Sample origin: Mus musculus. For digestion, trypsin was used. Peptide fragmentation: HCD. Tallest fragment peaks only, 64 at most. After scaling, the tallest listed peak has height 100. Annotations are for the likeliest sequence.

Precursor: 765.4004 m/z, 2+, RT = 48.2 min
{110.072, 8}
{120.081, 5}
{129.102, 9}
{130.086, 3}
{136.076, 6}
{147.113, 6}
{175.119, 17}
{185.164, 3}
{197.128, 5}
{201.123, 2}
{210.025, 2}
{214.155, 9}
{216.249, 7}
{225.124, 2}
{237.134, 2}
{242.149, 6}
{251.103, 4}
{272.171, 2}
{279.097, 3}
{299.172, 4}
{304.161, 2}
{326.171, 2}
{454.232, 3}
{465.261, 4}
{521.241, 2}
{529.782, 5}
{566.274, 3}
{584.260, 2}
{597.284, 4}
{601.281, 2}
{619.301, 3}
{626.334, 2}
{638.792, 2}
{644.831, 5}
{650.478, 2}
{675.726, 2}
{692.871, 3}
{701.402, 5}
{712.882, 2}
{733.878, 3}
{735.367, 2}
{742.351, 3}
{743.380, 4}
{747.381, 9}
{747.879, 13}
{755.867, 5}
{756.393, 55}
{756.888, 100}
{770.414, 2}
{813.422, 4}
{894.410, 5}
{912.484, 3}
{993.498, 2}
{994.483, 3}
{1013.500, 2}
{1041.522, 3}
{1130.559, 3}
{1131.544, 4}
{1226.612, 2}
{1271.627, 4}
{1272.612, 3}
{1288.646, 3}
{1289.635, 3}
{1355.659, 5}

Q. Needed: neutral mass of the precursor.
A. 1528.786 Da, i.e. (m/z − 1.00728) × 2.

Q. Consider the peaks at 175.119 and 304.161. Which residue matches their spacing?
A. With a residue mass of 129.043, glutamate (E) matches the gap of 129.042.

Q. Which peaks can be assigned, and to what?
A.
175.12 → y1
304.16 → y2
701.40 → y5
465.26 → y7++
529.78 → y8++
1288.65 → y10
644.83 → y10++
242.15 → b2
601.28 → b5
813.42 → y6-NH3
912.48 → y7-NH3
1041.52 → y8-NH3
1271.63 → y10-NH3
225.12 → b2-NH3
326.17 → b3-NH3
454.23 → b4-H2O
584.26 → b5-NH3
214.16 → a2
756.39 → precursor-H2O++
756.89 → precursor-NH3++

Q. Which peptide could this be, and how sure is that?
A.
  QLTEEVEQLRER (0.99)